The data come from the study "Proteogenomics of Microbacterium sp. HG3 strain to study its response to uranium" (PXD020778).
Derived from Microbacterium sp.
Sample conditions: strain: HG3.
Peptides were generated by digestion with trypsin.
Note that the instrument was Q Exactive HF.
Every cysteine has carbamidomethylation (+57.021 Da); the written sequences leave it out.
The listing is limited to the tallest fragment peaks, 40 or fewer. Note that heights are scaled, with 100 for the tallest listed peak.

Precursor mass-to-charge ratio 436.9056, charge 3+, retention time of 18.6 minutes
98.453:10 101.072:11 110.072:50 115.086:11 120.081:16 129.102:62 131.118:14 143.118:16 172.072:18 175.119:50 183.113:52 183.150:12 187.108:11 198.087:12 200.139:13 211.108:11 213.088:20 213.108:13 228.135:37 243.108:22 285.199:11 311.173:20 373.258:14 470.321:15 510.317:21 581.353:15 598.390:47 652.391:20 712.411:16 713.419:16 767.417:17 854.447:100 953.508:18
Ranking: {"LNGAVSDAAHVVR": "99%"}
Modifications: none; Formula: C55H93N19O18; Theoretical neutral mass: 1307.6946 Da; Error: +0.3 ppm; Backbone bonds with an ion: 9 of 12; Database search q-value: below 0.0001; Measured neutral mass: 1307.695 Da; Order taken from the database: L1-N2, G3-A4
Assignments:
98.453 10 unassigned
101.072 11 unassigned
110.072 50 immonium H
115.086 11 unassigned
120.081 16 unassigned
129.102 62 unassigned
131.118 14 unassigned
143.118 16 unassigned
172.072 18 int NG
175.119 50 y1
183.113 52 unassigned
183.150 12 unassigned
187.108 11 int VS
198.087 12 unassigned
200.139 13 a2
211.108 11 b2-NH3
213.088 20 unassigned
213.108 13 unassigned
228.135 37 b2
243.108 22 int NGA
285.199 11 unassigned
311.173 20 unassigned
373.258 14 y3
470.321 15 unassigned
510.317 21 y4
581.353 15 y5
598.390 47 unassigned
652.391 20 y6
712.411 16 unassigned
713.419 16 unassigned
767.417 17 y7
854.447 100 y8
953.508 18 y9